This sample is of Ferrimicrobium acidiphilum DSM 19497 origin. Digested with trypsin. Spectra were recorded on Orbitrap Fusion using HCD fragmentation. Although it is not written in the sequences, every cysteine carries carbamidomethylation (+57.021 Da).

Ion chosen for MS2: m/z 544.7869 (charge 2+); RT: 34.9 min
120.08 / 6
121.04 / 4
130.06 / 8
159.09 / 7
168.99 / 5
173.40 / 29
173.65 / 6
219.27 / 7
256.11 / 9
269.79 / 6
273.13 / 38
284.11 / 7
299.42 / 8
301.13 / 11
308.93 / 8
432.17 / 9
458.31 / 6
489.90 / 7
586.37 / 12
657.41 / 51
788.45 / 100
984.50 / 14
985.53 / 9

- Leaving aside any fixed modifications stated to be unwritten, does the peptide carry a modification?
  No, none to report.

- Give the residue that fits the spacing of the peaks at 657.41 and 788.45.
  The residue mass of methionine (M) is 131.04, which matches the gap of 131.04.

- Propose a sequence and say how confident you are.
  NWMAQIAVR (high, 99%)

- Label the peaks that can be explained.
  788.45 → y7
657.41 → y6
273.13 → a2
586.37 → y5
301.13 → b2
432.17 → b3
159.09 → imm(W)
284.11 → b2-NH3
458.31 → y4

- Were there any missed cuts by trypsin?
  There are none.